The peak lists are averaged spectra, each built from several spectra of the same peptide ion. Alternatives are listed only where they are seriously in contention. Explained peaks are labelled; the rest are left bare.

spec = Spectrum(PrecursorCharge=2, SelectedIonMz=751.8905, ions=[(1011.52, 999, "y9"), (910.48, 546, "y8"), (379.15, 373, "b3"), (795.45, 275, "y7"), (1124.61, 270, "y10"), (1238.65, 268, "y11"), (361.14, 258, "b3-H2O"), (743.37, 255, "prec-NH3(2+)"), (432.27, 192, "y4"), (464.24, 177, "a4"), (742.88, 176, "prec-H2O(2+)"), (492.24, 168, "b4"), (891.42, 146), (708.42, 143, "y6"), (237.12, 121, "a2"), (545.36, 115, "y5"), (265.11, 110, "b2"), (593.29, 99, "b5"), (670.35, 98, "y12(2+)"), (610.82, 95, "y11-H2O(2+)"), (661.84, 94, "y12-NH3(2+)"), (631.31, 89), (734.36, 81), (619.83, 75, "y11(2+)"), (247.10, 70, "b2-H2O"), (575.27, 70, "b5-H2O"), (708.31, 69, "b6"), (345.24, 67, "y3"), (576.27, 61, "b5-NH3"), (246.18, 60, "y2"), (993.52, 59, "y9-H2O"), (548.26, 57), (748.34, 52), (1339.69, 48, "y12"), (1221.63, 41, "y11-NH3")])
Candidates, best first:
1. YTNLTDSYLSVVK | near certain
Modifications: none | Chemical formula: C68H107N15O23 | Bond coverage: 11 of 12

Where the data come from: This one is from Zea mays. Ions fragmented via CID.